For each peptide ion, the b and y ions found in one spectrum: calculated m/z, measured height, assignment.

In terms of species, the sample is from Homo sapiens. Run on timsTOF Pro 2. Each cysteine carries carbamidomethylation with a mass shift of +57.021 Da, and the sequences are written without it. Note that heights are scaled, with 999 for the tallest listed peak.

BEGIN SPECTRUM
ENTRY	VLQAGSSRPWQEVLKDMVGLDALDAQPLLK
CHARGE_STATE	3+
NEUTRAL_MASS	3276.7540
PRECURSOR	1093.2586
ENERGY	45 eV
        Mass    Abundance          ion
     260.197          999          y2+
     470.334          472          y4+
    1013.033          708        b18++
    1082.574          618         b10+
    1083.604          218         y10+
    1196.688          436         y11+
    1253.710          509         y12+
    1340.692          200        b25++
    1404.721          818        b26++
    1509.790          254        b28++
END SPECTRUM

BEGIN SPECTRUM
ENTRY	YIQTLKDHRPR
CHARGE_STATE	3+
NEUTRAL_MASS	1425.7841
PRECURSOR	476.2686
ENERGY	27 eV
        Mass    Abundance          ion
     272.172          184          y2+
     283.169          676         y4++
     404.730          266         y6++
     405.213          190          b3+
     428.273          318          y3+
     461.272          108         y7++
     500.267           72         b8++
     511.796          312         y8++
     565.332          502          y4+
     575.826          999         y9++
     632.368          169        y10++
     680.359          123          y5+
     808.454          118          y6+
     862.467          210          b7+
END SPECTRUM

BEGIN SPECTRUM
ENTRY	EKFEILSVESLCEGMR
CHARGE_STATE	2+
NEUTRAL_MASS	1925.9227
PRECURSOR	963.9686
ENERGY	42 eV
        Mass    Abundance          ion
     405.213          453          b3+
     534.256          554          b4+
     652.254           78          y5+
     760.424          226          b6+
     765.338          375          y6+
     847.456          999          b7+
     946.524          195          b8+
     981.413          320          y8+
    1075.567           78          b9+
    1080.481          109          y9+
    1167.513          117         y10+
    1275.683          187         b11+
    1280.597          539         y11+
    1393.681           78         y12+
    1522.724           86         y13+
    1669.792          180         y14+
END SPECTRUM

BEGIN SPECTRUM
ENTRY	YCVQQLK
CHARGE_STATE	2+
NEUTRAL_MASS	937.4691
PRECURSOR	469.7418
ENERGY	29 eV
        Mass    Abundance          ion
     260.197          522          y2+
     324.101          745          b2+
     388.255          552          y3+
     423.170          239          b3+
     516.314          879          y4+
     615.382          999          y5+
     679.287          179          b5+
     775.413          879          y6+
     792.371          462          b6+
END SPECTRUM

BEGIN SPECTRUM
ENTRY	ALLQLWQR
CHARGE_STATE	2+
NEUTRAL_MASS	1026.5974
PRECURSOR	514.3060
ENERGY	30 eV
        Mass    Abundance          ion
     298.213          296          b3+
     303.178          518          y2+
     426.271          617          b4+
     489.257          148          y3+
     602.341          444          y4+
     730.399          481          y5+
     843.484          999          y6+
END SPECTRUM

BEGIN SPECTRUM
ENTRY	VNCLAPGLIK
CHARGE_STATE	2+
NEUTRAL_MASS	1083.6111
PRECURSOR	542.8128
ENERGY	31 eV
        Mass    Abundance          ion
     260.197          534          y2+
     373.281           86          y3+
     374.149          930          b3+
     430.302          293          y4+
     487.233          388          b4+
     527.355          646          y5+
     598.392          999          y6+
     711.476          293          y7+
     871.507           86          y8+
     985.550          215          y9+
END SPECTRUM

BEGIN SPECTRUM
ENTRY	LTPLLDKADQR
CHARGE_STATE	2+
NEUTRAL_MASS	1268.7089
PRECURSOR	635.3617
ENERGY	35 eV
        Mass    Abundance          ion
     303.178          999          y2+
     312.192          292          b3+
     418.204          463          y3+
     489.242          914          y4+
     617.337          719          y5+
     732.363          439          y6+
     845.448          390          y7+
     852.519          451          b8+
     958.532          280          y8+
    1055.584          475          y9+
    1156.632          536         y10+
END SPECTRUM

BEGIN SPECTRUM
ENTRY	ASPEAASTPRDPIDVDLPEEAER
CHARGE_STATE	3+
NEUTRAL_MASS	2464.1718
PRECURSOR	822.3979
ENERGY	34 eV
        Mass    Abundance          ion
     385.172          679          b4+
     504.241          639          y4+
     529.262          559         y9++
     715.326          559          b8+
     730.337          460          y6+
     811.886          999        b16++
     926.458          220        y16++
     958.448          220          y8+
     969.974          460        y17++
    1005.492          400        y18++
    1041.011          939        y19++
    1057.516          400          y9+
    1105.532          659        y20++
    1172.543          240         y10+
END SPECTRUM

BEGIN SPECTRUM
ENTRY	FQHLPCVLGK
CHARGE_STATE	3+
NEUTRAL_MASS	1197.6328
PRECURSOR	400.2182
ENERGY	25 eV
        Mass    Abundance          ion
     317.218          999          y3+
     413.193          565          b3+
     416.287          376          y4+
     441.718          840         b7++
     526.277          854          b4+
     526.289          145         y9++
     576.317          348          y5+
     623.330          159          b5+
END SPECTRUM